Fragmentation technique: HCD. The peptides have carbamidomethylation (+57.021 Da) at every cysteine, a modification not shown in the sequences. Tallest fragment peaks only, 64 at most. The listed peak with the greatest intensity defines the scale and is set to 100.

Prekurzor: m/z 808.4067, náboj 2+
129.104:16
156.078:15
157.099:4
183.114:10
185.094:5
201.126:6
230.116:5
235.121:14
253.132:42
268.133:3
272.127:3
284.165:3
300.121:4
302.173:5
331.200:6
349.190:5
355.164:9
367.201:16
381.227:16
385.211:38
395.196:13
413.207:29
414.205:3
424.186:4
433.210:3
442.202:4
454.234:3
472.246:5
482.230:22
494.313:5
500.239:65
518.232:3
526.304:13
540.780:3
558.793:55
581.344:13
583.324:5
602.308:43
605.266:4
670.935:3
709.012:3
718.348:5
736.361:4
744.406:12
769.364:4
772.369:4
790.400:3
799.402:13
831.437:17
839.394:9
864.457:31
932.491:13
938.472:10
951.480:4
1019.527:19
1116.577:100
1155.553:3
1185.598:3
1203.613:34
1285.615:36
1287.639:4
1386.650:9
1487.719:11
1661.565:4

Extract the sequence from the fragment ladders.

Converting the precursor at m/z 808.4067 (2+) to neutral mass gives 1614.799 Da.

Here is the y series, read from the C-terminus and starting from water plus a proton (19.018):
y1 156.078: +137.060 = H
y2 253.132: +97.054 = P
y3 381.227: +128.095 = K
y4 494.313: +113.086 = L/I
y5 581.344: +87.031 = S
y6 744.406: +163.062 = Y
y7 831.437: +87.031 = S
y8 932.491: +101.054 = T
y9 1019.527: +87.036 = S
y10 1116.577: +97.050 = P
y11 1203.613: +87.036 = S
From the last y ion up to MH+: 412.19 = an unresolved gap

Reading from the N-terminal end, the b series starts at a proton (1.007):
b 300.121: +299.114 = an unresolved gap
b 413.207: +113.086 = L/I
b 500.239: +87.032 = S

Reading, N- to C-terminus: (299.114 Da)LSPSTSYSLKPH (unresolved stretches are given as masses). L is written for L/I.

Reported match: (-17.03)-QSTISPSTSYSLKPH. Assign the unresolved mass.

299.114 = (-17.03)-QST (calculated 299.112)
Whole peptide: calculated 1614.789 Da, measured 1614.799.

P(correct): 99%
Identified fragments:
156.078	y1
157.099	internal SP-CO
183.114	internal IS-H2O
185.094	internal SP
201.126	internal IS
235.121	y2-H2O
253.132	y2
272.127	a3
284.165	internal STI-H2O
300.121	b3
302.173	internal STI
381.227	y3
385.211	a4
395.196	b4-H2O
413.207	b4
472.246	a5
482.230	b5-H2O
494.313	y4
500.239	b5
558.793	y10 2+
581.344	y5
602.308	y11 2+
744.406	y6
799.402	parent-H2O 2+
831.437	y7
932.491	y8
1019.527	y9
1116.577	y10
1185.598	y11-H2O
1203.613	y11